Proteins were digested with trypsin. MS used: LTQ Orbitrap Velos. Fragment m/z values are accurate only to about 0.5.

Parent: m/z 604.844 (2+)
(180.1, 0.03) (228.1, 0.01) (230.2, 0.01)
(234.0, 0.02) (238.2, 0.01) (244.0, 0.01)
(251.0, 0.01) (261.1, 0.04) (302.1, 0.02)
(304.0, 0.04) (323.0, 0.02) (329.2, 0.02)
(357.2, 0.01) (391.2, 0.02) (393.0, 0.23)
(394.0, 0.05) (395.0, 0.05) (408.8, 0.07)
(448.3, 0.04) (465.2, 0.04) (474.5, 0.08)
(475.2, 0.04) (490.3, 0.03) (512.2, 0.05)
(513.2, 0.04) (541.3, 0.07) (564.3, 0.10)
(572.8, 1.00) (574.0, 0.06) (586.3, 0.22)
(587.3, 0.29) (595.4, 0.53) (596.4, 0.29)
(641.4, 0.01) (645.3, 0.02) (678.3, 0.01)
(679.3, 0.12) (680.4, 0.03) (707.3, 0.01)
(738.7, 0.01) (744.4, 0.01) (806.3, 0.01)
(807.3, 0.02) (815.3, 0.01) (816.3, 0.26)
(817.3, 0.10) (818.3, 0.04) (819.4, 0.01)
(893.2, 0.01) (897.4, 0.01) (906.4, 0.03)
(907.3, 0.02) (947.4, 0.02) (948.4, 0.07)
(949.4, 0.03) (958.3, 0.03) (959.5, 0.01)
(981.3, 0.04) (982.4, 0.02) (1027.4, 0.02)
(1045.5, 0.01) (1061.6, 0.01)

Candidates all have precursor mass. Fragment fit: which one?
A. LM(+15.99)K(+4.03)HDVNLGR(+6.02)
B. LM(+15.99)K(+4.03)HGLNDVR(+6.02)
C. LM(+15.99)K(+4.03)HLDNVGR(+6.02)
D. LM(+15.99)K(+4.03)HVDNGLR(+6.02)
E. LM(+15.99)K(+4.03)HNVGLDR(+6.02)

A: LM(+15.99)K(+4.03)HDVNLGR(+6.02). b and y ions that find a matching peak: 13 for A, 10 for B, 8 for C, 9 for D and 8 for E.

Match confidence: 99%
Annotated peaks: 595.4 is precursor-H2O^2+ | 816.3 is y7 | 393.0 is b3 | 679.3 is y6 | 564.3 is y5 | 817.3 is y7 isotope | 474.5 is y8^2+ | 408.8 is y7^2+ | 948.4 is y8 | 394.0 is b3 isotope | 512.2 is b4-H2O | 465.2 is y4 | 448.3 is y4-NH3 | 261.1 is b2 | 949.4 is y8 isotope | 680.4 is y6 isotope | 645.3 is b5